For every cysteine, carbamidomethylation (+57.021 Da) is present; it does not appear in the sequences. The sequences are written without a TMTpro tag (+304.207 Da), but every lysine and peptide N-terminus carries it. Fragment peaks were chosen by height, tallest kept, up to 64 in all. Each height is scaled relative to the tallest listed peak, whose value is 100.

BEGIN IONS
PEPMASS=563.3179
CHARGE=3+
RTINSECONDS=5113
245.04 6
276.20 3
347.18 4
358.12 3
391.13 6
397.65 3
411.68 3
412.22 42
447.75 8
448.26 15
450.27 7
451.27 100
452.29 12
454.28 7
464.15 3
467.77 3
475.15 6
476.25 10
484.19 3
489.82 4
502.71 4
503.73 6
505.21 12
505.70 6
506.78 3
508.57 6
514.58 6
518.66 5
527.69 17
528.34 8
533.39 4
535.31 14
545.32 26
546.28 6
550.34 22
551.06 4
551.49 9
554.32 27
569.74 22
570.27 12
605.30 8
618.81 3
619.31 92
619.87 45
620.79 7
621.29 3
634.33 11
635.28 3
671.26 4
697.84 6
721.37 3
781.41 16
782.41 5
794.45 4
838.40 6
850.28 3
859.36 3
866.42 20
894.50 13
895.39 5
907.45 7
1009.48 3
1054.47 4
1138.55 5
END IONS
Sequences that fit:
* FDDVLDEVK (prob. 80%)
* FDDVIDEVK (prob. 20%)
The sequence fits with Ile and with Leu.
Neutral mass: 1686.932 Da
Fragment ions for the leading candidate:
- y4++, 397.65
- b5++, 447.75
- y1+, 451.27
- y5++, 454.28
- y6++, 503.73
- b6++, 505.21
- y2-NH3+, 533.39
- y2+, 550.34
- b7++, 569.74
- y8++, 618.81
- b4+, 781.41
- b4+ 13C, 782.41
- y4+, 794.45
- b5+, 894.50
- b5+ 13C, 895.39
- y5+, 907.45
- b6+, 1009.48
- b7+, 1138.55

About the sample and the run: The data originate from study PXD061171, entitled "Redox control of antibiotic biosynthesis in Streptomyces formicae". The sample was prepared from Streptomyces formicae. Sample details: material: whole-cell biomass; medium: SFM agar; time: 5 days growth. Digestion enzyme: trypsin. Spectra were acquired by CID fragmentation; the instrument was Orbitrap Eclipse. Fragment masses are of low resolution, good to about 0.5 m/z.